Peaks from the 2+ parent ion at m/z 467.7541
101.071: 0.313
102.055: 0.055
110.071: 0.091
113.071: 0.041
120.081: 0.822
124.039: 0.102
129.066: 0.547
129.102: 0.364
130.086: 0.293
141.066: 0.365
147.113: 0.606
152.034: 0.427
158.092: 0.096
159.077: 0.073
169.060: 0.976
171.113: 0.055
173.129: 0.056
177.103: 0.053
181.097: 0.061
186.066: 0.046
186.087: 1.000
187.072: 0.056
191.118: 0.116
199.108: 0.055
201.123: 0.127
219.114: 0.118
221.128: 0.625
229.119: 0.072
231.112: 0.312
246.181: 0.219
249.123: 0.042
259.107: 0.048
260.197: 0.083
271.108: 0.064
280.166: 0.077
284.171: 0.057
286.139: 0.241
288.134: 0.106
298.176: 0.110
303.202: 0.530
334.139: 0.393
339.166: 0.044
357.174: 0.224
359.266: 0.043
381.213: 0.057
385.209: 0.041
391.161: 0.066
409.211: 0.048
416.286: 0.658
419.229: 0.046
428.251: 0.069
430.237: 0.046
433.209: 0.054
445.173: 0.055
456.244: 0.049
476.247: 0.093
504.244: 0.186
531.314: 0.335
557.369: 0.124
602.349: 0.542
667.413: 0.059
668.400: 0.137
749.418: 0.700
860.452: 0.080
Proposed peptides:
1) GQFADLGVK [99%]
Chemical formula: C42H67N11O13; Monoisotopic mass: 933.4920 Da; Intensity explained: 67%; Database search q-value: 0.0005; Precursor neutral mass: 933.494 Da
Marked peaks: 186.087: b2 | 169.060: b2-NH3 | 120.081: imm. F | 749.418: y7 | 416.286: y4 | 147.113: y1 | 602.349: y6 | 303.202: y3 | 334.139: int. FAD | 129.102: y1-H2O | 531.314: y5 | 101.071: imm. Q | 130.086: y1-NH3 | 286.139: int. DLG | 357.174: int. ADLG | 246.181: y2 | 201.123: int. DL-CO | 219.114: int. FA | 191.118: int. FA-CO | 158.092: a2 | 860.452: y8-NH3 | 159.077: int. AD-CO | 229.119: int. DL | 187.072: int. AD | 171.113: int. LG | 430.237: y8-H2O++ | 385.209: int. DLGV

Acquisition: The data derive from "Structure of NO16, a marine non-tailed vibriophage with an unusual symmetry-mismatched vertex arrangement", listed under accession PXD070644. Species listed for the study: Vibrio anguillarum and Elsinorevirus NO16. The sample: strain: NO16; material: purified virions; extract: S-Trap trypsin digestion; genome: MH730557. Protein cleavage by trypsin. The spectra come from Orbitrap Exploris 240, and fragmentation was by HCD.